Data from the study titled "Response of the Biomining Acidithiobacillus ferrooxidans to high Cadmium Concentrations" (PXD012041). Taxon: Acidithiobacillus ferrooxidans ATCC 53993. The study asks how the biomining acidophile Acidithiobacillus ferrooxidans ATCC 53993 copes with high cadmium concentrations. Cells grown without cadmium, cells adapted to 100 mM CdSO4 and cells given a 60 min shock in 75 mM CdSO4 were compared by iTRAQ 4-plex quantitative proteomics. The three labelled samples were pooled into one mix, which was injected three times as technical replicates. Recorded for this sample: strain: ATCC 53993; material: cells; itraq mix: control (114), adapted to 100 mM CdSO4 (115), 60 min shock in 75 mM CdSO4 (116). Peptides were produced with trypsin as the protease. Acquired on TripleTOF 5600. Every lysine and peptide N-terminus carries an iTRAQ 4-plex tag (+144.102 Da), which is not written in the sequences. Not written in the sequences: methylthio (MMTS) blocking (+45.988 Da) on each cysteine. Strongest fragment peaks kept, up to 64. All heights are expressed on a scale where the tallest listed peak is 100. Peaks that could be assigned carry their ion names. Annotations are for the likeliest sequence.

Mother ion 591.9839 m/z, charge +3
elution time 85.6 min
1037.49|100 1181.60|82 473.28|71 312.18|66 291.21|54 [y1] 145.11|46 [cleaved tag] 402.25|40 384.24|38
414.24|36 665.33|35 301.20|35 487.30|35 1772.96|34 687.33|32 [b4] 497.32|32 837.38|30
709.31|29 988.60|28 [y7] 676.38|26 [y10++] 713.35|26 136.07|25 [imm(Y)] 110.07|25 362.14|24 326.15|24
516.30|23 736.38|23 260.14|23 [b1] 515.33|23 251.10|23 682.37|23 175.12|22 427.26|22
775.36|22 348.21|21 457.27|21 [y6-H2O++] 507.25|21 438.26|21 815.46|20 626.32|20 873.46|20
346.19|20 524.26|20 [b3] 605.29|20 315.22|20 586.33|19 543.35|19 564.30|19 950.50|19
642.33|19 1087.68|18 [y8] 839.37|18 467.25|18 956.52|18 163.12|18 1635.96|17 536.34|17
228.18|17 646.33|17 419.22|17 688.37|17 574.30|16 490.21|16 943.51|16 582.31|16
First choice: DYTYVGIEELRK
Match probability: 90%
Chemical formula: C75[13C]6H128N18[15N]2O24 | Precursor mass error: -14.3 ppm | Matched intensity: 17% | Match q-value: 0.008 | Protein match: Host attachment protein (DN052_05630, A0A2W1KT47) | Position in protein: 130-141 | Residues whose order the peaks leave open: G6-R11